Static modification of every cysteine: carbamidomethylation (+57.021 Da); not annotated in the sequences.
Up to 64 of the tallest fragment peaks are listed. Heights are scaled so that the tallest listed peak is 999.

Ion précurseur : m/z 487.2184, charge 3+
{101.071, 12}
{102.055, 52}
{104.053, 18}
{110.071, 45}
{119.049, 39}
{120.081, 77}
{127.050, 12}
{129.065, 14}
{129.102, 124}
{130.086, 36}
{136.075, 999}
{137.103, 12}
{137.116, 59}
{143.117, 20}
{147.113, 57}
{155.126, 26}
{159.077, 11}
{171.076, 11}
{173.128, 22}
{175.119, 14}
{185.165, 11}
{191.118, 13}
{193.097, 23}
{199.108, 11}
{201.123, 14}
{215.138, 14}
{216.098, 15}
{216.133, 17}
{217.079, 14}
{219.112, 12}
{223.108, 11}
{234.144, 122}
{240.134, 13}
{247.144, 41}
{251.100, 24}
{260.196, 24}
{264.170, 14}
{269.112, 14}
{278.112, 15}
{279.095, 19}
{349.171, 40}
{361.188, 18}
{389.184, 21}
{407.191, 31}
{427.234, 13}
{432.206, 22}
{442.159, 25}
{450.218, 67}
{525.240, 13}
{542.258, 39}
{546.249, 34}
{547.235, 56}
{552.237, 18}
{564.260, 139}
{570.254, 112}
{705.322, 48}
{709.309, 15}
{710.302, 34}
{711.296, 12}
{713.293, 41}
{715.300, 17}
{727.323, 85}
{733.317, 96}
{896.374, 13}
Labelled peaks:
147.113 → y1 +K
234.144 → y2 +S
349.171 → y3 +D
450.218 → y4 +T
564.260 → y5 +N
727.323 → y6 +Y
407.191 → b3 +KYD
570.254 → b4 +Y
733.317 → b5 +Y
896.374 → b6 +Y
129.102 → y1-H2O
130.086 → y1-NH3
216.133 → y2-H2O
432.206 → y4-H2O
546.249 → y5-H2O
547.235 → y5-NH3
709.309 → y6-H2O
710.302 → y6-NH3
389.184 → b3-H2O
715.300 → b5-H2O
264.170 → a2
542.258 → a4
705.322 → a5
216.098 → internal-NT
217.079 → internal-TD
251.100 → internal-YD-CO
278.112 → internal-YN
279.095 → internal-YD
442.159 → internal-YDY
136.075 → Y immonium
Leading candidate: KYDYYYNTDSK, confident, 99%
Modifications: none
Share of listed intensity explained: 76%
Backbone bonds with an ion: 8 of 10
Order taken from the database: K1-D3

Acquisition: The sample under study is from Homo sapiens. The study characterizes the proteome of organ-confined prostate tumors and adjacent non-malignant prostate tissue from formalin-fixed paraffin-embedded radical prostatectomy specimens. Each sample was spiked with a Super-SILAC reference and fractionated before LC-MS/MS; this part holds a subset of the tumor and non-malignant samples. The sample: material: prostate tissue (FFPE radical prostatectomy); extract: whole cell protein extract, SAX fractionated; method: Super-SILAC spike-in reference, Q Exactive. The enzyme used for digestion was trypsin. Fragmented by HCD.